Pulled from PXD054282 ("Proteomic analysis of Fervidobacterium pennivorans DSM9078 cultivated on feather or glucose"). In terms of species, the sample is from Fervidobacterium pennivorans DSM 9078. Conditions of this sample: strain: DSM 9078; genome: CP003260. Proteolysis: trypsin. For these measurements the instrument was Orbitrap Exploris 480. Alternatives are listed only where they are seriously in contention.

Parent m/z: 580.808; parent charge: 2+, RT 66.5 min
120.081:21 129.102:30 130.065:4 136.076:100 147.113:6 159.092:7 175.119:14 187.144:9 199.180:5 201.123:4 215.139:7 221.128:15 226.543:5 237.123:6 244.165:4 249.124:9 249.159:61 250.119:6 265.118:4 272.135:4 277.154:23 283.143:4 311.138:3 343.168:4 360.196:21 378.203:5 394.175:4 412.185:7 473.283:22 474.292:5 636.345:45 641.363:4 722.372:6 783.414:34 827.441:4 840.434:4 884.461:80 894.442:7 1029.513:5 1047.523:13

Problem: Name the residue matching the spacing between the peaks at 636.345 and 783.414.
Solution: Here the gap is 147.069, a match for phenylalanine (F) with its residue mass of 147.068.

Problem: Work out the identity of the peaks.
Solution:
175.119	y1+ +R
360.196	y3+ +AN
473.283	y4+ +I
636.345	y5+ +Y
783.414	y6+ +F
884.461	y7+ +T
1047.523	y8+ +Y
277.154	b2+ +LY
378.203	b3+ +T
272.135	y2-NH3+
343.168	y3-NH3+
1029.513	y8-H2O+
249.159	a2+
221.128	int(TF-CO)
237.123	int(YT-CO)
249.124	int(TF)
265.118	int(YT)
283.143	int(FY-CO)
311.138	int(FY)
394.175	int(YTF-H2O)
412.185	int(YTF)
120.081	immonium F
136.076	immonium Y

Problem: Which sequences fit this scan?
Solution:
* LYTFYIANR - near certain, 99%